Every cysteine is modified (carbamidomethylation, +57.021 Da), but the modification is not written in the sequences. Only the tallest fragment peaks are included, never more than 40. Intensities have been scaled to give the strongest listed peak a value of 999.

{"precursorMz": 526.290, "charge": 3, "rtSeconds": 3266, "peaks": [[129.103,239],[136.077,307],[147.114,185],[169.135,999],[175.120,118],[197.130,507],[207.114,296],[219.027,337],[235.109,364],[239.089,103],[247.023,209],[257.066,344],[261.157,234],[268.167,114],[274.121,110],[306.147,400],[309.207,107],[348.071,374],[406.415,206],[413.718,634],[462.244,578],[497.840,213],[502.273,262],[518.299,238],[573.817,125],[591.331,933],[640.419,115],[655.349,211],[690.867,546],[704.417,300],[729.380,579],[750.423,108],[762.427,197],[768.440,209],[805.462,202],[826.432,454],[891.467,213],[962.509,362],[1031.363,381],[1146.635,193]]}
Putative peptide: PVAYALAEMLKENK (confident)
Modified residues: none
Formula: C71H117N17O21S
Matched intensity: 42%
Bond coverage: 10 of 13
Neutral mass: 1575.848 Da
What each peak is: {"y1": 147.11, "y2": 261.16, "y4": 518.30, "y6": 762.43, "y7": 891.47, "y8": 962.51, "y10": 1146.64, "y10²⁺": 573.82, "y11²⁺": 655.35, "y12²⁺": 690.87, "b2": 197.13, "b3": 268.17, "b5": 502.27, "y1-H2O": 129.10, "a2": 169.14, "AYA internal": 306.15, "Y immonium": 136.08}

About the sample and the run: The sample derives from Homo sapiens. Fragmentation was carried out by HCD.